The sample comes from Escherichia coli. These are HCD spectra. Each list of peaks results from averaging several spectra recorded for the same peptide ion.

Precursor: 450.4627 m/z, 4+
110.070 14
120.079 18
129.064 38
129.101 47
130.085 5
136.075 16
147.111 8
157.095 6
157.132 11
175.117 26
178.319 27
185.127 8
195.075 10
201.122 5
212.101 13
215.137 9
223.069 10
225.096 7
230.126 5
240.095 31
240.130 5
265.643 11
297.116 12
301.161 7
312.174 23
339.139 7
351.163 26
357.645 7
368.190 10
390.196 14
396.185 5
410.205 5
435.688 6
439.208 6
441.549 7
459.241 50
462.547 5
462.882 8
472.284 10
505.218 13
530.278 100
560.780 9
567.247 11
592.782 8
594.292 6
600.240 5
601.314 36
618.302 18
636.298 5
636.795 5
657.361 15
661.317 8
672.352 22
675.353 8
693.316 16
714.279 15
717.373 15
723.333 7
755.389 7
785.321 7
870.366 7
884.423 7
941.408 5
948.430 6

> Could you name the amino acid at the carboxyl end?
Residue: arginine (R).

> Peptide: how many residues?
It has 16 residues.

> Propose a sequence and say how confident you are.
  EQGVNSHVEM(+15.99)AAAFHR (confident)

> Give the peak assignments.
mz,ion
110.070,immonium H
120.079,immonium F
129.101,int GV-CO
157.095,int GV
175.117,y1
225.096,int SH
230.126,y3²⁺
240.095,b2-H2O
265.643,y4²⁺
297.116,b3-H2O
301.161,y5²⁺
312.174,y2
339.139,int NSH
396.185,b4-H2O
459.241,y3
462.547,y12³⁺
462.882,y12³⁺ 13C
530.278,y4
560.780,y10-CH4SO²⁺
592.782,y10²⁺
601.314,y5
636.298,y11²⁺
636.795,y11²⁺ 13C
661.317,y12-CH4SO²⁺
672.352,y6
693.316,y12²⁺
755.389,y7-CH4SO
884.423,y8-CH4SO
948.430,y8

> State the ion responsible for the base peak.
The ion y4 gives the peak at m/z 530.278; it corresponds to the last 4 residues (AFHR), charge 1+.

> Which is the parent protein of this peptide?
Phosphoribosylformylglycinamidine synthase (purL, P15254), residues 1047 to 1062.

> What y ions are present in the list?
y1, y2, y3, y4, y5, y6, y8, y10, y11 and y12.

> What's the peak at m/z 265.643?
m/z 265.643 is assigned as y4²⁺, that is, the last 4 residues (AFHR), charge 2+.